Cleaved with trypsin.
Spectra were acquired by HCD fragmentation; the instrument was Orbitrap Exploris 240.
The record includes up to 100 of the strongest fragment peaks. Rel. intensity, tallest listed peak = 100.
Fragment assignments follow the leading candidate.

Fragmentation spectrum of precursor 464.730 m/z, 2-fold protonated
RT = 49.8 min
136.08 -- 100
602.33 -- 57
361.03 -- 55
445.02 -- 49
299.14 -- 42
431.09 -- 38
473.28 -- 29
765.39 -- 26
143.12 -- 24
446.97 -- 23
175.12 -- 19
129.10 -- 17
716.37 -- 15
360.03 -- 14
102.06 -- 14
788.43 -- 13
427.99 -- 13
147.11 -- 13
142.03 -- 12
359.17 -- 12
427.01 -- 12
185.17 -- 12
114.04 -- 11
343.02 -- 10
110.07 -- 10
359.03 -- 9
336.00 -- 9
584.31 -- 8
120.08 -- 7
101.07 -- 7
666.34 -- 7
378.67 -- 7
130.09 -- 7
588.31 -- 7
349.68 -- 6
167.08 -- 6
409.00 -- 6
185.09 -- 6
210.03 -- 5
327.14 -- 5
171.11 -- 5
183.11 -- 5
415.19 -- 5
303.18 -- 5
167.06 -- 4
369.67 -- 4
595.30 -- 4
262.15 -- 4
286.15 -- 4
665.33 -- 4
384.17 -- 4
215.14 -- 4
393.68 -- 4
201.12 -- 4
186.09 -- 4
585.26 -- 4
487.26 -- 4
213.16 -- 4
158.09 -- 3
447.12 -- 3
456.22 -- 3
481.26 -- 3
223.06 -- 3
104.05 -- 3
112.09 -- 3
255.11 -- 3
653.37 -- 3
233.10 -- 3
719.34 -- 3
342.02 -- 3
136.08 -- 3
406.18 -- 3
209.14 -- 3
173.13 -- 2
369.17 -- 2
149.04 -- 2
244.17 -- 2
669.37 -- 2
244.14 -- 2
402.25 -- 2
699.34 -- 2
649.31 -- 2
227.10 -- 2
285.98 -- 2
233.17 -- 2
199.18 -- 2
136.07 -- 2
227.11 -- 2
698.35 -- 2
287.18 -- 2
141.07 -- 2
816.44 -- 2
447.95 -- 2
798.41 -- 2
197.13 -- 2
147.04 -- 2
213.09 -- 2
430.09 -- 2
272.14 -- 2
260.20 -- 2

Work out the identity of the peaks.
{"y1 +R": 175.12, "y2 +Q": 303.18, "y4 +GL": 473.28, "y5 +E": 602.33, "y6 +Y": 765.39, "b2 +YY": 327.14, "y1-NH3": 158.09, "y2-NH3": 286.15, "y5-H2O": 584.31, "a2": 299.14, "p-NH3++": 456.22, "imm(Q)": 101.07, "imm(E)": 102.06, "imm(R-NH3)": 112.09, "imm(Y)": 136.08}

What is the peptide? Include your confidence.
YYEGLQR - good, 95%

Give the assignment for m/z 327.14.
The peak at m/z 327.14 is b2: the first 2 residues (YY), charge 1+.